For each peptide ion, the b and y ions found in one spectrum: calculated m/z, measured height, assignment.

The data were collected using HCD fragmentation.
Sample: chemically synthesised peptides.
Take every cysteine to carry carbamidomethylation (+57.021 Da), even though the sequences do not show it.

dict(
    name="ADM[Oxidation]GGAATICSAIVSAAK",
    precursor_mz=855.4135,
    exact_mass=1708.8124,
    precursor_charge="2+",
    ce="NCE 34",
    msms=[(147.113,88,"y1"),(218.150,60,"y2"),(289.187,38,"y3"),(334.107,53,"b3"),(376.219,100,"y4"),(475.287,43,"y5"),(588.372,27,"y6")]
)

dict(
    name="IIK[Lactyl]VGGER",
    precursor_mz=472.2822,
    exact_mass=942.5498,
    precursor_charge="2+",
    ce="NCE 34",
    msms=[(175.119,13,"y1"),(227.175,7,"b2"),(304.162,1,"y2"),(359.198,4,"y6^2"),(361.183,2,"y3"),(415.740,4,"y7^2"),(418.204,38,"y4"),(427.292,10,"b3"),(517.273,58,"y5"),(526.360,1,"b4"),(717.389,100,"y6"),(769.445,1,"b7"),(830.473,19,"y7")]
)

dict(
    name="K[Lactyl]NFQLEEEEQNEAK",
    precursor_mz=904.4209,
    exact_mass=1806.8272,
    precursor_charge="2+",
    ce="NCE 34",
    msms=[(147.113,17,"y1"),(218.150,22,"y2"),(315.166,100,"b2"),(347.193,7,"y3"),(461.235,29,"y4"),(462.235,65,"b3"),(589.294,16,"y5"),(590.293,17,"b4"),(703.377,5,"b5"),(718.337,25,"y6"),(847.379,27,"y7"),(976.422,34,"y8"),(1105.464,53,"y9"),(1218.548,54,"y10"),(1219.548,34,"b9"),(1346.607,16,"y11"),(1347.606,11,"b10"),(1493.675,24,"y12"),(1607.718,7,"y13")]
)

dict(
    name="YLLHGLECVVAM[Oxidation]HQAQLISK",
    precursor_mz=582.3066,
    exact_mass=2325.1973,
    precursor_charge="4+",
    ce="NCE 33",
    msms=[(147.113,100,"y1"),(234.145,93,"y2"),(277.155,18,"b2"),(347.229,37,"y3"),(413.727,20,"b7^2"),(460.313,23,"y4"),(462.767,33,"y8^2"),(527.298,19,"b4"),(536.284,23,"y9^2"),(571.803,60,"y10^2"),(584.319,56,"b5"),(588.372,56,"y5"),(621.337,66,"y11^2"),(659.409,27,"y6"),(697.403,37,"b6"),(750.887,20,"y13^2"),(787.467,25,"y7"),(826.446,65,"b7"),(924.526,50,"y8")]
)

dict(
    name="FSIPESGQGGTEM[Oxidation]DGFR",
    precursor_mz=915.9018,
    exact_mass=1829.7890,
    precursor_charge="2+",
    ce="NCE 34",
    msms=[(175.119,81,"y1"),(235.108,41,"b2"),(379.209,100,"y3"),(494.236,13,"y4"),(742.310,47,"y14^2"),(928.383,24,"y8"),(985.404,75,"y9"),(1170.484,27,"y11"),(1257.516,57,"y12"),(1483.612,47,"y14")]
)